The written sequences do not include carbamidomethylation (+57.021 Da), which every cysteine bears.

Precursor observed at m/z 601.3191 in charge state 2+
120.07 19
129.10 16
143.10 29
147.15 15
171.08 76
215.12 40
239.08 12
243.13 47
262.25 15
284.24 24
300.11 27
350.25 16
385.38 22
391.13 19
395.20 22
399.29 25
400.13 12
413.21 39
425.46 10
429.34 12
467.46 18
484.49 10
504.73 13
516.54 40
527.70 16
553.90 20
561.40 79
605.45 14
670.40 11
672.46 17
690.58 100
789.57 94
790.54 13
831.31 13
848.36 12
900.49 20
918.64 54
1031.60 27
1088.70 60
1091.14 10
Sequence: IGLEVEGIEDK
ID confidence: 50%
Alternative assignments: IGLEVEGLEDK (50%)
Leucine and isoleucine cannot be told apart here.
Peak annotations for the first candidate:
  129.10 y1-H2O
  143.10 a2
  147.15 y1
  171.08 b2
  262.25 y2
  284.24 b3
  385.38 a4
  391.13 y3
  395.20 b4-H2O or y7++
  413.21 b4
  516.54 y9++
  561.40 y5
  672.46 y6-H2O
  690.58 y6
  789.57 y7
  790.54 y7 M+1
  900.49 y8-H2O
  918.64 y8
  1031.60 y9
  1088.70 y10

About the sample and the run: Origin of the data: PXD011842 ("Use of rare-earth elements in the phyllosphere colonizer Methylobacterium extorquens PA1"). organism=Methylorubrum extorquens PA1. Enzymatic digestion was performed using trypsin. Mass spectrometer: Orbitrap Fusion. Fragmentation method: HCD. Fragment tolerance: 0.5 m/z.